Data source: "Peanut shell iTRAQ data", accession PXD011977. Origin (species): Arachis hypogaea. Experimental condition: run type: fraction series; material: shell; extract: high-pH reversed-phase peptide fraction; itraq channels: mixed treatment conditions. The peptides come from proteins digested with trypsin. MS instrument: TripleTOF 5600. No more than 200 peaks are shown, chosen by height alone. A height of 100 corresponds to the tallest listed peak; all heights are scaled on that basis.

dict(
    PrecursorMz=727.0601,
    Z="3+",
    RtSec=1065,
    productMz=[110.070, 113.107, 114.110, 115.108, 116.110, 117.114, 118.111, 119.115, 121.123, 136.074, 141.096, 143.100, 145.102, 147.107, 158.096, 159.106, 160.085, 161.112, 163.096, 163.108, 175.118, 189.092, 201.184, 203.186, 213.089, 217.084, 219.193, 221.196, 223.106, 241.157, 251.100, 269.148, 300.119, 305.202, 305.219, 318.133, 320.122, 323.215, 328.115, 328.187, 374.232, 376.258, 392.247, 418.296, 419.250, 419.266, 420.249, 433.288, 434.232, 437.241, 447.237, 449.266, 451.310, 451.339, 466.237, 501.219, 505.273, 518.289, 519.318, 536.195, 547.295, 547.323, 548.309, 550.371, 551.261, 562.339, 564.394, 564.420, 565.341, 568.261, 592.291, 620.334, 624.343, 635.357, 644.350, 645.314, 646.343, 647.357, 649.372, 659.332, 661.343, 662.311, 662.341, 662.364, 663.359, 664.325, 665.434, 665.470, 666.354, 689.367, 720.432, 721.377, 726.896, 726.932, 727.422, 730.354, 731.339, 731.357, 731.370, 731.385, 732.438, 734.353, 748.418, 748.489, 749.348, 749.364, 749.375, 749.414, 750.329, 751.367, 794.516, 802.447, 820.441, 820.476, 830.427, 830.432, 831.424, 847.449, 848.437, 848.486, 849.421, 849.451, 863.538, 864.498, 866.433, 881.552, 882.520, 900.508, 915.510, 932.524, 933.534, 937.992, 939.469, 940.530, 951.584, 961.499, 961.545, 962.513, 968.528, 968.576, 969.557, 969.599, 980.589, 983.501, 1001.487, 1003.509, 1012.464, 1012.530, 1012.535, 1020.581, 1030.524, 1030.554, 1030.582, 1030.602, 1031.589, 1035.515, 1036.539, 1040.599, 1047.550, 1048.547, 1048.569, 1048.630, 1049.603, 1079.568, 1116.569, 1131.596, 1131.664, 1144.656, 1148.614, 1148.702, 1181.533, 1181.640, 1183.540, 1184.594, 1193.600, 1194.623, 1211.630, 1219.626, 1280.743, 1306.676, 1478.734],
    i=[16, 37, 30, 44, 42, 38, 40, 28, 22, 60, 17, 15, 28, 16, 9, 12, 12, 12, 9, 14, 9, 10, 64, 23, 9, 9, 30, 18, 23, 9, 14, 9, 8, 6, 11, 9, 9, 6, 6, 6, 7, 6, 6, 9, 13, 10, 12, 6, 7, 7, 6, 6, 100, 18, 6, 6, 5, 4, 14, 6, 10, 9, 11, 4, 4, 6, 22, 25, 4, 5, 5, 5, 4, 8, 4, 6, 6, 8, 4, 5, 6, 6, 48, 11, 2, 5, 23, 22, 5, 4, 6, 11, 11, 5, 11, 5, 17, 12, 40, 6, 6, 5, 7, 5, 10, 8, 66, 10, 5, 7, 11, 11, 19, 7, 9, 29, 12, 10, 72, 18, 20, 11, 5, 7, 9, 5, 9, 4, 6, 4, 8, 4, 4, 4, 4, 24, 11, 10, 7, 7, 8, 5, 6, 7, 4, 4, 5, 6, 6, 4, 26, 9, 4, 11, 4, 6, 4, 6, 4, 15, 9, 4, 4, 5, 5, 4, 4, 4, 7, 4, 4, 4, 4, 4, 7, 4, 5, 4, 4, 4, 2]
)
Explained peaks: reporter = 113.107 | reporter = 114.110 | reporter = 115.108 | reporter = 116.110 | reporter = 117.114 | reporter = 118.111 | reporter = 119.115 | reporter = 121.123 | Imm-Y = 136.074 | b1 = 419.250 | y1 = 451.310 | a2 = 519.318 | b2 = 547.323 | y2 = 564.394 | b3-NH3 = 645.314 | b3 = 662.341 | y3 = 665.434 | y9^2 = 666.354 | prec-NH3^3 = 721.377 | b4-H2O = 731.357 | b4 = 749.375 | a5 = 820.441 | b5-H2O = 830.432 | b5-NH3 = 831.424 | b5 = 848.437 | y5-NH3 = 864.498 | b6 = 961.499 | b7-H2O = 1030.554 | b7 = 1048.547 | y7 = 1131.596 | b8-H2O = 1193.600 | b8 = 1211.630
Peptide: (+304.21)-NQDSVISYSSETLK(+304.21)
Probability: 0.99
Modified residues: an iTRAQ 8-plex tag on the N-terminus and an iTRAQ 8-plex tag on K14
Mass error: -2.1 ppm
Backbone bonds with an ion: 11 of 13
Observed mass: 2178.158 Da
Residues whose order the peaks leave open: S9-E11